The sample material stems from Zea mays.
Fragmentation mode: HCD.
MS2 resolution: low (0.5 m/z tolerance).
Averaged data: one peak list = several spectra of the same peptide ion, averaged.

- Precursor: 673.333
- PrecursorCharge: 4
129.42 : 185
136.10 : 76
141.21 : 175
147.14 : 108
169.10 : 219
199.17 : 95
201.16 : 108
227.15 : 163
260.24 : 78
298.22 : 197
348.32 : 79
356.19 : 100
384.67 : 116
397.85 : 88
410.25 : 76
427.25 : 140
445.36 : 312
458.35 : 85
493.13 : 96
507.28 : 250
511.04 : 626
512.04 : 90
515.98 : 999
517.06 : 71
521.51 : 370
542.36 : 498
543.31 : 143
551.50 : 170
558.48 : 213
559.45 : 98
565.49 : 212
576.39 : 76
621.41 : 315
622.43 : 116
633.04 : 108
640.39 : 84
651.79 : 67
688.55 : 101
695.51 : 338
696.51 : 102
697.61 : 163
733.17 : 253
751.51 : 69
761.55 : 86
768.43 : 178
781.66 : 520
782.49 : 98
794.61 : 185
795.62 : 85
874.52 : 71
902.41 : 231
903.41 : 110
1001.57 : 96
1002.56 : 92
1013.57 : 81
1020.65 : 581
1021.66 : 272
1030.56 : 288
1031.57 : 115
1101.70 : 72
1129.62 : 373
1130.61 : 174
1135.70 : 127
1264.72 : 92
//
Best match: KPEEHFFDVPAEEDPEVHLGQLK
Reliability: near certain, 99%
Modifications: none
Elemental formula: C122H180N30O39
Monoisotopic mass: 2689.3024 Da
Bond coverage: 16 of 22
Order not shown by the fragments: K1-H5, P15-E16, G20-Q21
Peaks accounted for:
y1: 147.14
y2: 260.24
y6++: 348.32
b6++: 384.67
y7++: 397.85
y4: 445.36
b7++: 458.35
y9++: 511.04
b8++: 515.98
y14+++: 521.51
y5: 558.48
y5 iso1: 559.45
b9++: 565.49
b5: 621.41
b5 iso1: 622.43
y11++: 633.04
b11-H2O++: 640.39
y12-H2O++: 688.55
y6: 695.51
y6 iso1: 696.51
y12++: 697.61
y13++: 733.17
b6-NH3: 751.51
b6: 768.43
y14++: 781.66
y7: 794.61
y7 iso1: 795.62
b8-NH3: 1013.57
y9: 1020.65
y9 iso1: 1021.66
b8: 1030.56
b8 iso1: 1031.57
a9: 1101.70
b9: 1129.62
b9 iso1: 1130.61
y10: 1135.70
y11: 1264.72